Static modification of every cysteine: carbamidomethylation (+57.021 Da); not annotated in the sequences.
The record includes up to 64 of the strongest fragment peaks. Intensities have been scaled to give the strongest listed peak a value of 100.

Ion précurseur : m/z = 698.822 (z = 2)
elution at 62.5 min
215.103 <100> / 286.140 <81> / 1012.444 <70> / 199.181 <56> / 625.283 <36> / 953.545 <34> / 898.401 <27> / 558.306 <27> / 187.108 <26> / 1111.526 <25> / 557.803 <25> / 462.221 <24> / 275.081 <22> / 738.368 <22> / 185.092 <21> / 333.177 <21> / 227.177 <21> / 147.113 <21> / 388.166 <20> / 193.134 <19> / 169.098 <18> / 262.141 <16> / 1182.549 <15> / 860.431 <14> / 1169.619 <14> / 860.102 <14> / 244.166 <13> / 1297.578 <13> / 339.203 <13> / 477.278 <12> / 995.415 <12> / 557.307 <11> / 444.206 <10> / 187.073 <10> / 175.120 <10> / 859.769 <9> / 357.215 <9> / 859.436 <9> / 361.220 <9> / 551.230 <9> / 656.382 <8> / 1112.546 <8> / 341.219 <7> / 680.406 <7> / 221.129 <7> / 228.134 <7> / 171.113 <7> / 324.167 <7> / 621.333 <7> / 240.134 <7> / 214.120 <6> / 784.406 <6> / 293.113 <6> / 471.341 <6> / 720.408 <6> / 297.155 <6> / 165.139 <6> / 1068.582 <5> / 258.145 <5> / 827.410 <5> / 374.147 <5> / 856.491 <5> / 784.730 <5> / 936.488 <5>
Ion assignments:
147.113: y(1)+
262.141: y(2)+
333.177: y(3)+
462.221: y(4)+
625.283: y(5)+
738.368: y(6)+
898.401: y(7)+
1012.444: y(8)+
1182.549: y(10)+
1297.578: y(11)+
215.103: b(2)+
286.140: b(3)+
444.206: y(4)-H2O+
995.415: y(8)-NH3+
187.108: a(2)+
258.145: a(3)+
171.113: AV internal
187.073: DA internal
214.120: VN internal
275.081: NC internal
293.113: YE internal
374.147: VNC internal
388.166: NCL internal
551.230: NCLY internal
Peptide: VDAVNCLYEADK - firm, 99%
Elemental formula: C59H93N15O22S
Theoretical neutral mass: 1395.6340 Da
Backbone bonds with an ion: 11 of 11
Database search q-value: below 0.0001
Precursor neutral mass: 1395.629 Da
Another precursor seems to contribute: LITDPSLVSHVSK [z=2] - b(2)+ 227.177, y(5)+ 557.307, y(8)+ 856.491, y(9)+ 953.545, y(11)+ 1169.619

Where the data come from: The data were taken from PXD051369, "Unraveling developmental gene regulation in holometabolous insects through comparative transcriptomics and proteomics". The sample analysed here came from Bombyx mori. Sample details: material: whole animal; time: pupa, day 3 post-pupation; stage: pupa. Proteins were digested with trypsin. Fragmentation: HCD; instrument: Orbitrap Exploris 480.